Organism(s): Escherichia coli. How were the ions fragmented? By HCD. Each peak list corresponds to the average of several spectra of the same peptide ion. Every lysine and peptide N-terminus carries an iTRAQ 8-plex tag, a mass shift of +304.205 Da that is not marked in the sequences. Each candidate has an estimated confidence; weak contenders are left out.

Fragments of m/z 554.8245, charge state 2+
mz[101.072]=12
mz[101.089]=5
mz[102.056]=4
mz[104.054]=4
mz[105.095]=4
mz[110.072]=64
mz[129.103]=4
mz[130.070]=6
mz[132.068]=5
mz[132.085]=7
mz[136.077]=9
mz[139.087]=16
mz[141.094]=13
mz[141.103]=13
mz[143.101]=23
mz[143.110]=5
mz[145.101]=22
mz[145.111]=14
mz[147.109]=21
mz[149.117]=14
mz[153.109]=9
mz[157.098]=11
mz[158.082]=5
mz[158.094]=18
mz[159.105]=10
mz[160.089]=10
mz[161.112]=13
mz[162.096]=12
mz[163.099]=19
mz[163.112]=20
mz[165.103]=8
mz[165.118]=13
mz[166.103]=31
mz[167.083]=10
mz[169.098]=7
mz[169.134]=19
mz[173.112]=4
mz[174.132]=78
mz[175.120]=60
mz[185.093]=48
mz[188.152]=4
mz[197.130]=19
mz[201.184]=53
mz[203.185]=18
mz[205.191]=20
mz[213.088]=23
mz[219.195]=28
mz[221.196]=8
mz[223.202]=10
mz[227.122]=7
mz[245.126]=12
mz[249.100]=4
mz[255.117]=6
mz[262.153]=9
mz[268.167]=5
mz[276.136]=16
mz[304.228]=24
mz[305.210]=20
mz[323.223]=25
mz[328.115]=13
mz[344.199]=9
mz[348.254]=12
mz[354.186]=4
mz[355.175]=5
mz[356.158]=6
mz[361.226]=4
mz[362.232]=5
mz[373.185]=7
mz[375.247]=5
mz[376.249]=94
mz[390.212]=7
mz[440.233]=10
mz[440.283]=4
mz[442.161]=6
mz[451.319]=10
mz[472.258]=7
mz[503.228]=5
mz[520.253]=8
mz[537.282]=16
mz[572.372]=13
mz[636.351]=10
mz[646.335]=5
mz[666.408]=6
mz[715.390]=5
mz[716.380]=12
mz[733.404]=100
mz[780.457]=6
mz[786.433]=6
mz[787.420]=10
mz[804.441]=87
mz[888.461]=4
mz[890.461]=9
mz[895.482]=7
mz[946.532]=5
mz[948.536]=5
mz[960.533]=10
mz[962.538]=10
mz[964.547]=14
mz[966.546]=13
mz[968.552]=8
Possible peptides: {"APVFQSR": "99%"}
Modified residues: only the fixed ones
Chemical formula: C43[13C]7H81N14[15N]O13
Monoisotopic mass: 1107.6343 Da
Matched intensity: 28%
Bonds covered: 6 of 6
Organism: Escherichia coli
Annotated peaks:
101.072  imm. Q
158.094  y1-NH3
175.120  y1
245.126  y2-NH3
262.153  y2
305.210  tag ion
344.199  PVF internal
348.254  a1
373.185  y3-NH3
376.249  b1
390.212  y3
472.258  PVFQ internal
520.253  y4-NH3
537.282  y4
572.372  b3
636.351  y5
715.390  y6-H2O
716.380  y6-NH3
733.404  y6